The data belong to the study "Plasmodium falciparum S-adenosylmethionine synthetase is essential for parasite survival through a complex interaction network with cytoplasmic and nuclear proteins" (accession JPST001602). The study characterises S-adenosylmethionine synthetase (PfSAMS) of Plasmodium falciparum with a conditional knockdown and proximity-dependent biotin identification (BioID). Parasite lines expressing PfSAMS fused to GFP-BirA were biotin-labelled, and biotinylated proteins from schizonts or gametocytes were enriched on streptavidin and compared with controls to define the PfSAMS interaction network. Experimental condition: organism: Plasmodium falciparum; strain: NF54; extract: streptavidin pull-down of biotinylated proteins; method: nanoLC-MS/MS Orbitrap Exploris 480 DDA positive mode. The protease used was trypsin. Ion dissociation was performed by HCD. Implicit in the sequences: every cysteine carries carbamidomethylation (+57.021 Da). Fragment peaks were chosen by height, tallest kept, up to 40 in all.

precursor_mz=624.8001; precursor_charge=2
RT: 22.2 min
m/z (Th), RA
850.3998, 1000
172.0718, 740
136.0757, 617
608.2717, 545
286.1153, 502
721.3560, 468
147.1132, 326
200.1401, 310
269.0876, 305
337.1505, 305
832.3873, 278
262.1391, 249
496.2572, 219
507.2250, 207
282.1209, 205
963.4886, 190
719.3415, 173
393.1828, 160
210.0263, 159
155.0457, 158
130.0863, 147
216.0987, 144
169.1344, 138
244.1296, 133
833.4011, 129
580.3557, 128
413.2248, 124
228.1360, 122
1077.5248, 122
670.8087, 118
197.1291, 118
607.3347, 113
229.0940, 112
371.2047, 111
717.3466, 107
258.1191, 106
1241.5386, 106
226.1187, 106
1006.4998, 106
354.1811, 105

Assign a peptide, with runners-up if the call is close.
GNNIEITNMDK
Assignment confidence: confident, 99%
Other contenders: none close

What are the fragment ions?
y7 (850.3998); b2 (172.0718); y5 (608.2717); b3 (286.1153); y6 (721.3560); y1 (147.1132); internal NI-CO (200.1401); b3-NH3 (269.0876); y7-H2O (832.3873); y2 (262.1391); y4 (507.2250); y8 (963.4886); y3 (393.1828); b2-NH3 (155.0457); y1-NH3 (130.0863); internal TN (216.0987); y2-H2O (244.1296); internal NI (228.1360); y9 (1077.5248); internal NN (229.0940); a3 (258.1191)

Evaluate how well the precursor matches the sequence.
By calculation the m/z is 624.7981, which means an error of +3.2 ppm.